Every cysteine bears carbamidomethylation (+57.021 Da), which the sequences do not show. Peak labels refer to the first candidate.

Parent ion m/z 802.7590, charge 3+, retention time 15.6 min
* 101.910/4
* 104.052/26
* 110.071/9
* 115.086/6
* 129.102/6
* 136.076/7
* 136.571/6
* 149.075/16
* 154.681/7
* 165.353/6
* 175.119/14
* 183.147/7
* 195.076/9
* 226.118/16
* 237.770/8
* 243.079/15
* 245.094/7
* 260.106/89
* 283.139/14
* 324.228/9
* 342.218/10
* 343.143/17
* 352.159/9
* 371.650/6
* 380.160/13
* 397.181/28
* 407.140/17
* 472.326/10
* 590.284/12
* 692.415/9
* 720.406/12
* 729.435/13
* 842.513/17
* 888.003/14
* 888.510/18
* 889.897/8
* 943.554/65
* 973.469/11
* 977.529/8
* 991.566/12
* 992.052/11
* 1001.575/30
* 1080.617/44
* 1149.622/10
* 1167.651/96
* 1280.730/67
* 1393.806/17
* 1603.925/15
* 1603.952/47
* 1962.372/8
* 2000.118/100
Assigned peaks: {"175.119": "y1", "472.326": "y4", "729.435": "y6", "842.513": "y7", "943.554": "y8", "1080.617": "y9", "1167.651": "y10", "1280.730": "y11", "1393.806": "y12", "1603.952": "y14", "888.003": "y16++", "2000.118": "y18", "260.106": "b2", "407.140": "b3", "342.218": "y3-NH3", "1149.622": "y10-H2O", "991.566": "y18-H2O++", "992.052": "y18-NH3++", "243.079": "b2-NH3", "343.143": "b3-CH4SO", "226.118": "internal PQ", "245.094": "internal M[Oxidation]P", "283.139": "internal PQG", "324.228": "internal PLL", "397.181": "internal PQGN", "104.052": "M immonium", "110.071": "H immonium", "888.510": "y16++ isotope"}
Interpretation: MQM[Oxidation]PQGNPLLLSHTLQELLAR
How sure: 0.99
Lower-ranked matches: none in contention
Modifications: oxidation on M3
Formula: C104H176N30O31S2
Calculated mass: 2405.2559 Da
Precursor mass error: -0.3 ppm
Share of listed intensity explained: 78%
Bonds covered: 13 of 20
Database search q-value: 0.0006
Residues whose order the peaks leave open: M1-Q2, P4-Q5, G6-N7, P8-L9, Q16-E17, L18-A20

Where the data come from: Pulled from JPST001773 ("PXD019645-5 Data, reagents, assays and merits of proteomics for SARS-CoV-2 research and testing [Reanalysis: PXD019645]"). Proteolytic enzyme: trypsin. Instrument for these spectra: Orbitrap Fusion Lumos.